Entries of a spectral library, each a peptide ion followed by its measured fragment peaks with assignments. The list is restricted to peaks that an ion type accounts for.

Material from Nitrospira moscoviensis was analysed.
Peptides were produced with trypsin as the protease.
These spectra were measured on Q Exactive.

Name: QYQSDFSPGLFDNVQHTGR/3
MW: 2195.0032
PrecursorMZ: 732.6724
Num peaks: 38
155.081 51 int PG
167.080 29 int SP-18
175.118 30 y1
185.092 24 int SP
216.097 16 int QS
232.139 42 y2
235.107 36 int FS
239.113 33 int HT
242.113 27 int SPG
263.102 17 int DF
264.133 78 a2
268.164 23 int PGL
274.116 45 b2-18
275.100 58 b2-17
292.127 27 b2
333.188 43 y3
402.176 18 b3-18
403.160 88 b3-17
470.247 67 y4
530.256 22 int PGLFD
537.257 21 y9^2+
598.301 68 y5
604.236 32 b5-18
661.831 20 y12-18^2+
662.327 21 y12-17^2+
662.832 29 y12-17^2+ iso1
670.833 91 y12^2+
697.369 34 y6
714.353 27 y13^2+
811.411 62 y7
838.336 19 b7-18
926.435 82 y8
992.409 22 b9-18
1011.459 17 b18^2+
1073.509 100 y9
1186.587 20 y10
1243.611 31 y11
1340.674 78 y12
Posterior probability: 99%

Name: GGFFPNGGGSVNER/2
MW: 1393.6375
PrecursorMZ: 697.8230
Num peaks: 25
120.080 100 imm(F)
175.118 13 y1
184.107 3 int PN-28
212.102 11 int PN
226.117 3 int GSV-18
234.121 3 a3
244.128 3 int GSV
245.128 2 int FP
262.117 29 b3
269.123 2 int PNG
401.175 2 y3-17
418.202 4 y3
484.730 3 y10-18^2+
485.221 7 y10-17^2+
493.733 13 y10^2+
517.273 2 y4
604.301 3 y5
661.325 6 y6
718.344 7 y7
775.365 19 y8
872.383 4 y9-17
889.408 17 y9
968.451 3 y10-18
969.433 7 y10-17
986.459 56 y10
Posterior probability: 99%

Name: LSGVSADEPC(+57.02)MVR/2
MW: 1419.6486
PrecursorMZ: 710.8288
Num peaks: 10
102.055 19 imm(E)
175.118 60 y1
201.122 34 b2
240.133 57 b3-18
258.145 31 b3
662.305 64 y5
791.342 64 y6
906.375 57 y7
977.410 42 y8
1064.453 100 y9
Posterior probability: 99%

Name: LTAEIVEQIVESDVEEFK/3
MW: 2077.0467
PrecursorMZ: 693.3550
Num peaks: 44
147.112 43 y1
173.091 15 int TA
185.164 30 int IV-28
187.143 50 a2
197.127 37 b2-18
201.086 30 int AE
201.123 49 int VE-28
213.159 24 int IV
215.138 54 b2
229.117 84 int VE
240.096 40 int EQ-18
242.148 16 int QI
243.132 20 int EI
258.107 39 int EQ
268.164 35 b3-18
294.180 91 y2
302.133 61 int TAE
314.169 26 int AEI
332.107 21 int ESD
342.201 21 int EIV
353.182 17 int EQI-18
357.175 27 int VEQ
358.162 21 int VEE
371.192 15 int EQI
397.206 38 b4-18
405.214 33 y3-18
415.216 89 b4
423.222 34 y3
431.176 19 int VESD
510.296 22 b5-18
528.303 47 b5
534.256 20 y4-18
552.268 39 y4
609.358 17 b6-18
627.371 45 b6
651.329 59 y5
748.363 18 y6-18
756.417 39 b7
766.367 21 y6
853.394 75 y7
884.477 51 b8
964.423 30 y8-18
982.429 100 y8
1081.494 84 y9
Posterior probability: 99%

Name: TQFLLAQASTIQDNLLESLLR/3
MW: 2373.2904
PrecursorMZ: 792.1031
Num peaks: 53
175.118 47 y1
187.143 14 int TI-28
199.180 9 int LL-28
200.102 26 int AQ
201.122 7 int SL
212.102 9 b2-18
213.086 11 b2-17
215.138 6 int TI
227.174 9 int LL
230.075 7 int DN
230.112 100 b2
233.163 11 int FL-28
242.148 10 int IQ
244.092 12 int QD
261.159 20 int FL
271.138 11 int AQA
271.175 6 y2-17
288.201 17 y2
313.185 11 int LAQ
358.133 10 int QDN
374.243 10 int FLL
377.180 52 b3
384.220 8 int LAQA
389.218 8 int QFL
401.285 9 y3
462.266 11 a4
472.256 10 b4-18
488.317 59 y4
490.263 25 b4
585.338 12 b5-18
586.325 6 b5-17
591.828 6 y10-18^2+
599.349 8 y5-18
603.350 21 b5
617.359 63 y5
656.378 11 b6-18
674.384 16 b6
730.443 90 y6
802.440 13 b7
843.529 21 y7
855.469 7 b8-18
873.480 13 b8
940.544 7 y8-17
957.568 44 y8
1055.574 10 y9-17
1072.594 60 y9
1182.642 11 y10-18
1183.630 29 y10-17
1200.652 67 y10
1313.739 16 y11
1414.780 8 y12
1501.819 10 y13
1572.857 7 y14
Posterior probability: 99%